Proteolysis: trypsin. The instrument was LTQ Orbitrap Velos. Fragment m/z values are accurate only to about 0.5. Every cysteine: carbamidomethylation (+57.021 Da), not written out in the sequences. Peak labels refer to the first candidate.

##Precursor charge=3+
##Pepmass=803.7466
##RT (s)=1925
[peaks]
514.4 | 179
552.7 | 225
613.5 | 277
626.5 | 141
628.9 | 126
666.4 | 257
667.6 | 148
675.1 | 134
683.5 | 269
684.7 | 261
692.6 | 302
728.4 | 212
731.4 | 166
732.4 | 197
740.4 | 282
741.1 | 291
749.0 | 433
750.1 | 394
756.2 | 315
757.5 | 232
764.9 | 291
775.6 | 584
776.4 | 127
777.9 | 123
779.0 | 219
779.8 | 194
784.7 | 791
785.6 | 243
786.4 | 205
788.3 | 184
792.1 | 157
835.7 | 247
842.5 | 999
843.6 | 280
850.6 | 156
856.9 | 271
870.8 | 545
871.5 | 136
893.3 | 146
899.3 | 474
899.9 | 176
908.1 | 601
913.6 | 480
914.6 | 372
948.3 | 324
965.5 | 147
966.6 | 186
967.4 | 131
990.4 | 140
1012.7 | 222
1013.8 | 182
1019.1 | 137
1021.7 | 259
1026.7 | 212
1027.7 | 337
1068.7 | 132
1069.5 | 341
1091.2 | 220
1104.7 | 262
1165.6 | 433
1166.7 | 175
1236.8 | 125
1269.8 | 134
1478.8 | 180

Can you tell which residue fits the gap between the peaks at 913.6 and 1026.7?
The distance between the peaks is 113.1, which fits the residue mass of leucine or isoleucine (L/I), 113.1.

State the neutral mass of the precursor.
2408.218 Da, from (m/z − 1.00728) × 3.

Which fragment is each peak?
514.4 (y4); 613.5 (y5); 728.4 (y6); 842.5 (y8); 913.6 (y9); 1026.7 (y10); 683.5 (b6); 692.6 (b12++); 749.0 (b13++); 784.7 (b14++); 899.3 (b17++); 948.3 (b18++); 1069.5 (b20++); 666.4 (b6-NH3); 1478.8 (b13-H2O); 775.6 (b14-H2O++); 667.6 (b6-NH3 13C); 843.6 (y8 13C)

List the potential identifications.
#1 LPKNETDESQIQLAGGDVELPR | confident

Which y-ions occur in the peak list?
y4, y5, y6, y8, y9 and y10.

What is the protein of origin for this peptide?
Complexin 3 (Cplx3, D4ABY0), residues 82 to 103.

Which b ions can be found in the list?
b6, b12, b13, b14, b17, b18 and b20.